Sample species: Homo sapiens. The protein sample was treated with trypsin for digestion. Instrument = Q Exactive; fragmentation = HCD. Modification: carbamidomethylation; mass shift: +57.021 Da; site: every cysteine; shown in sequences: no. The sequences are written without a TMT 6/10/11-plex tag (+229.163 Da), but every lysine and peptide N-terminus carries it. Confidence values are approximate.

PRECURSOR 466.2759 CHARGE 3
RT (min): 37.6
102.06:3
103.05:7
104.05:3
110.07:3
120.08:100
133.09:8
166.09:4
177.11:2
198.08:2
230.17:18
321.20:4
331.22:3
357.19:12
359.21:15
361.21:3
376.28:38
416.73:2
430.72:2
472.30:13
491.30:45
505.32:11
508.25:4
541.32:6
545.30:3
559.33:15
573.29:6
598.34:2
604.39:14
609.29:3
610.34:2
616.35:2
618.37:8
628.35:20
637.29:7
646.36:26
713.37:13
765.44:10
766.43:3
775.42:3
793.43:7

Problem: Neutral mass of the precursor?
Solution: 1395.806 Da, calculated as (m/z − 1.00728) × 3.

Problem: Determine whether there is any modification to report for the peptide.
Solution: The answer is no.

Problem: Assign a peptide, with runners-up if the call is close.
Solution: {"ELSSFIDK": "99%"}

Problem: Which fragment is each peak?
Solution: 376.28 y1 | 491.30 y2 | 604.39 y3 | 359.21 b1 | 472.30 b2 | 559.33 b3 | 646.36 b4 | 793.43 b5 | 541.32 b3-H2O | 628.35 b4-H2O | 775.42 b5-H2O | 331.22 a1 | 618.37 a4 | 765.44 a5 | 102.06 E immonium | 120.08 F immonium | 230.17 tag ion

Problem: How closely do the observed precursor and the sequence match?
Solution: The error is +3.1 ppm relative to the theoretical m/z of 466.2745.

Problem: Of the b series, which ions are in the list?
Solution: b1, b2, b3, b4 and b5.